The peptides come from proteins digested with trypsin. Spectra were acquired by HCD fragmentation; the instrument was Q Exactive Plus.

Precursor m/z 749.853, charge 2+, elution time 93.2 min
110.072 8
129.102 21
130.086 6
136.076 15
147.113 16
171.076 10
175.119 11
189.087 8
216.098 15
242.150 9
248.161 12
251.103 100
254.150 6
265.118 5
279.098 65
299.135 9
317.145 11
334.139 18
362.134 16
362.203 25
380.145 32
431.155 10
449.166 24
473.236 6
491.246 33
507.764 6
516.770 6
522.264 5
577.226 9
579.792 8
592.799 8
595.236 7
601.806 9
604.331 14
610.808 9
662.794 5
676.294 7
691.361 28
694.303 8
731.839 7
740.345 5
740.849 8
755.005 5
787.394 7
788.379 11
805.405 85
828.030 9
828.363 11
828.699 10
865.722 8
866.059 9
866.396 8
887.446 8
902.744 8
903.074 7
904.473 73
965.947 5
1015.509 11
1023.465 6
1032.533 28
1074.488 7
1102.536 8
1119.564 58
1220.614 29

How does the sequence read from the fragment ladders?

The precursor appears at m/z 749.853 with charge 2+; its neutral mass is 1497.691 Da.

Here is the y series, read from the C-terminus and starting from water plus a proton (19.018):
y1 147.113: +128.095 = K
y2 248.161: +101.048 = T
y3 362.203: +114.042 = N
y4 491.246: +129.043 = E
y5 604.331: +113.085 = L/I
y6 691.361: +87.030 = S
y7 805.405: +114.044 = N
y8 904.473: +99.068 = V
y9 1032.533: +128.060 = Q
y10 1119.564: +87.031 = S
y11 1220.614: +101.050 = T
MH+ - last y ion: 278.08 = a gap that fits D + Y, or M + M(+15.99) (order open)

b ladder from the N-terminus, baseline proton = 1.007:
b2 279.098: +278.091 = a gap that fits D + Y, or F + M, or M + M(+15.99) (order open)
b3 380.145: +101.047 = T
b5 595.236: +215.091 = a gap that fits N + T, or Q + S (order open)
b6 694.303: +99.067 = V

What the steps support is <gap 278.091>TSQVNSLENTK; they leave the rest open. Any L could be I.

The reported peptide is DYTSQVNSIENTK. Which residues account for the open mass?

Gap 278.091 -> DY (278.090)
Calculated mass 1497.695 Da; observed 1497.691 Da.

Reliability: 99%
Labelled peaks: 251.103 -> a2, 805.405 -> y7, 904.473 -> y8, 279.098 -> b2, 1119.564 -> y10, 491.246 -> y4, 380.145 -> b3, 1220.614 -> y11, 1032.533 -> y9, 691.361 -> y6, 362.203 -> y3, 449.166 -> b4-H2O, 129.102 -> y1-H2O, 147.113 -> y1, 362.134 -> b3-H2O, 216.098 -> int. SQ, 136.076 -> Imm-Y, 604.331 -> y5, 248.161 -> y2, 1015.509 -> y9-NH3, 788.379 -> y7-NH3, 317.145 -> int. TSQ, 171.076 -> int. TS-H2O, 601.806 -> y11-H2O^2, 299.135 -> int. TSQ-H2O, 610.808 -> y11^2, 577.226 -> b5-H2O, 189.087 -> int. TS, 694.303 -> b6, 1102.536 -> y10-NH3, 740.849 -> p-H2O^2, 887.446 -> y8-NH3, 787.394 -> y7-H2O, 676.294 -> b6-H2O, 595.236 -> b5, 130.086 -> y1-NH3, 507.764 -> y9-H2O^2, 473.236 -> y4-H2O, 516.770 -> y9^2, 265.118 -> int. YT